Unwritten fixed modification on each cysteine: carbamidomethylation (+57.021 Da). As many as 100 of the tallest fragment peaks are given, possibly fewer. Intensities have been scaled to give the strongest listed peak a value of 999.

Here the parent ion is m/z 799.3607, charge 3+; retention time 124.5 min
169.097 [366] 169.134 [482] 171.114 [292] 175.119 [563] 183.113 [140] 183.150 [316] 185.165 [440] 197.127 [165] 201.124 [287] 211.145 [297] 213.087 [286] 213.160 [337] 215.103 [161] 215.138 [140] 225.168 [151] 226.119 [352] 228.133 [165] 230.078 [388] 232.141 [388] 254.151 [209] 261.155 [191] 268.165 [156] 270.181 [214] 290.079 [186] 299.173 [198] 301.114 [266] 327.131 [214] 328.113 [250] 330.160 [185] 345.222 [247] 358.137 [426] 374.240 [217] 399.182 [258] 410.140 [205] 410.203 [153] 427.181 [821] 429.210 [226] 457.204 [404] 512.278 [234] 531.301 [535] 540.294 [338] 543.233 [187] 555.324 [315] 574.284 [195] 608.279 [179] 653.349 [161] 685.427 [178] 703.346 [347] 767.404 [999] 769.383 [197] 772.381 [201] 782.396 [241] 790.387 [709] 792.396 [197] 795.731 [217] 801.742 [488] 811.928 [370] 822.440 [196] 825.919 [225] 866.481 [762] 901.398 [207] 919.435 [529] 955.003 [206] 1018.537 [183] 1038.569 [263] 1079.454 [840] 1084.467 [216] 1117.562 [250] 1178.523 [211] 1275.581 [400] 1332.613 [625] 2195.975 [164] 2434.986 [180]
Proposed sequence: NDAGVMYDVVGPVCESGDWLGR 0.99
Precursor error: +1.2 ppm | Intensity explained: 35% | Bonds covered: 15 of 21 | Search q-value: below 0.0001 | Taxon: Cupriavidus metallidurans | Neutral mass: 2395.060 Da | Residues the ladder does not order: N1-D2, M6-V10, G17-D18
Interpreted peaks: 175.119 -> y1 | 228.133 -> internal-AGV | 230.078 -> b2 | 232.141 -> y2 | 254.151 -> internal-VGP | 301.114 -> b3 | 345.222 -> y3 | 358.137 -> b4 | 410.140 -> internal-MYD | 429.210 -> a5 | 457.204 -> b5 | 531.301 -> y4 | 703.346 -> y6 | 772.381 -> y7-H2O | 790.387 -> y7 | 919.435 -> y8 | 1079.454 -> y9 | 1178.523 -> y10 | 1275.581 -> y11 | 1332.613 -> y12

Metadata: Derived from Cupriavidus metallidurans CH34. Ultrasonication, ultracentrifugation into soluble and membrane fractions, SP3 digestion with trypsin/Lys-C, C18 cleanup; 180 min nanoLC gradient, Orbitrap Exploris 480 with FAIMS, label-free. Recorded for this sample: medium: Tris-buffered mineral salt medium with sodium gluconate. Peptides were generated by digestion with trypsin. Fragmentation: HCD; instrument: Orbitrap Exploris 480.